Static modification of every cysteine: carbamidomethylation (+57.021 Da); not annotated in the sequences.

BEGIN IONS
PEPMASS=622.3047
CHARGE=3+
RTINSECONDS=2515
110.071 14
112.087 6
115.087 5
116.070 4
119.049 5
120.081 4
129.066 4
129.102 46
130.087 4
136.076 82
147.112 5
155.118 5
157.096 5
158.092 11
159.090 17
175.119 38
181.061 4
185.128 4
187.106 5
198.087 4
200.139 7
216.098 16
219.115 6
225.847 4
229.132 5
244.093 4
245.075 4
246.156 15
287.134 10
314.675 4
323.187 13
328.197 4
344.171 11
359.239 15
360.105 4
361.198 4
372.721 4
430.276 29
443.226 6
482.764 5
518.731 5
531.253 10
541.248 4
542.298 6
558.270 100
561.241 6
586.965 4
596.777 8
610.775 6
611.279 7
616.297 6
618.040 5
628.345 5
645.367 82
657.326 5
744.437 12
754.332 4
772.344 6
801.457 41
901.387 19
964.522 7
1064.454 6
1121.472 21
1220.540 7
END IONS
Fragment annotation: 175.119 is y1 | 246.156 is y2 | 359.239 is y3 | 430.276 is y4 | 645.367 is y6 | 323.187 is y6++ | 744.437 is y7 | 372.721 is y7++ | 801.457 is y8 | 964.522 is y9 | 482.764 is y9++ | 200.139 is b2 | 328.197 is b3 | 443.226 is b4 | 542.298 is b5 | 657.326 is b6 | 772.344 is b7 | 901.387 is b8 | 1064.454 is b9 | 1121.472 is b10 | 561.241 is b10++ | 1220.540 is b11 | 610.775 is b11++ | 158.092 is y1-NH3 | 229.132 is y2-NH3 | 628.345 is y6-NH3 | 314.675 is y6-NH3++ | 754.332 is b7-H2O | 616.297 is precursor-H2O+++ | 129.102 is internal-GV-CO | 157.096 is internal-GV | 185.128 is internal-AL | 187.106 is internal-VS | 198.087 is internal-SQ-H2O | 216.098 is internal-SQ | 244.093 is internal-QD | 245.075 is internal-DE | 287.134 is internal-SQA | 360.105 is internal-DDE | 112.087 is R-NH3 immonium | 136.076 is Y immonium | 611.279 is b11++ M+1
First choice: AKQDVDDEYGVSQALAR
Chance of being right: 0.98
Other candidates: none
Modifications: none; Chemical formula: C78H125N23O30; Theoretical neutral mass: 1863.8963 Da; Error: -2.1 ppm; Share of listed intensity explained: 72%; Bond coverage: 14 of 16; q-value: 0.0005; Measured neutral mass: 1863.892 Da; Specificity: one end was not made by the enzyme; Order taken from the database: A1-K2, S12-Q13

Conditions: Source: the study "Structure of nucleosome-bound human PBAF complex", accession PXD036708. The sample is from Homo sapiens. The sample: strain: Expi293F; material: purified recombinant PBAF complex bound to acetylated nucleosome; treatment: DSS cross-linking with ADP-BeF3. Protease for the digest: trypsin. Acquisition details: instrument Q Exactive, fragmentation HCD.